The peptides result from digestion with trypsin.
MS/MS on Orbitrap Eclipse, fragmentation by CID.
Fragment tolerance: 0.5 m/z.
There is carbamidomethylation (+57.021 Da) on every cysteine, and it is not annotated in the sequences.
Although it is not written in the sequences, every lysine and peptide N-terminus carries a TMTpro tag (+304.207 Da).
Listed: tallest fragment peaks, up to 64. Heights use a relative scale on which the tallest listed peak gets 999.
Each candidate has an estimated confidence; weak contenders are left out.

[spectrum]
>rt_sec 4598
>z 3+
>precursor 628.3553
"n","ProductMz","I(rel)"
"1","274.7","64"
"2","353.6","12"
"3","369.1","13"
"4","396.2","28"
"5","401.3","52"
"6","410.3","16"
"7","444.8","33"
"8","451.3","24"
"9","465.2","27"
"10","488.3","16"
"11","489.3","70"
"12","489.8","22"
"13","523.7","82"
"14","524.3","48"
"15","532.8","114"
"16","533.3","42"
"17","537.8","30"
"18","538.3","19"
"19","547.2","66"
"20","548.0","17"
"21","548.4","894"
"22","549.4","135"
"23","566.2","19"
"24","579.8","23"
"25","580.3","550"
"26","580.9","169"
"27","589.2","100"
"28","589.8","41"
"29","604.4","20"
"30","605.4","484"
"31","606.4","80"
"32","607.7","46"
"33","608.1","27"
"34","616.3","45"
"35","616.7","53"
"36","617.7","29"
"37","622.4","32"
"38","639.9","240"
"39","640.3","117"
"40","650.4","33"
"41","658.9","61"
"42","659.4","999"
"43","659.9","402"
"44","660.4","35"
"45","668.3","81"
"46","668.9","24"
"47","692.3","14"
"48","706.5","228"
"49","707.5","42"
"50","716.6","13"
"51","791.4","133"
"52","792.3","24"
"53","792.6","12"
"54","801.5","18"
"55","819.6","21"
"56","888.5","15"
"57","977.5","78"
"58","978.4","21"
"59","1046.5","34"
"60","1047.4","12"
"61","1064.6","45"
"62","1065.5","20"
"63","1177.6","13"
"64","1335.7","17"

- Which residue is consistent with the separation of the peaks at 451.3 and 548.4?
  The step is 97.1; proline (P) has residue mass 97.1 and matches it.

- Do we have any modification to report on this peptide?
  No modifications to list.

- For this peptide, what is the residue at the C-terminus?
  Lysine (K).

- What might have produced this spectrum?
  DGASGVWSLTGPK
Confidence in the match: 99%
Alternative assignments: none in contention

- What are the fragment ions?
  396.2: b6++, 444.8: y6-H2O++, 451.3: y1, 489.3: b7++, 523.7: b8-H2O++, 532.8: b8++, 548.4: y2, 549.4: y2 M+1, 580.3: b9-H2O++, 589.2: b9++, 605.4: y3, 606.4: y3 M+1, 622.4: precursor-H2O+++, 639.9: b10++, 659.4: b11-H2O++ or y10-H2O++, 668.3: b11++ or y10++, 706.5: y4, 707.5: y4 M+1, 791.4: b6, 792.3: b6 M+1, 819.6: y5, 977.5: b7, 978.4: b7 M+1, 1046.5: b8-H2O, 1047.4: b8-H2O M+1, 1064.6: b8, 1065.5: b8 M+1, 1177.6: b9, 1335.7: b11

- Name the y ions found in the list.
  y1, y2, y3, y4 and y5.

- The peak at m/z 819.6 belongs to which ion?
  You are looking at y5 at m/z 819.6, which corresponds to the last 5 residues (LTGPK), charge 1+.

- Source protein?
  Neopullulanase / Maltodextrin glucosidase (KY5_2221c, A0A291Q692), residues 212 to 224.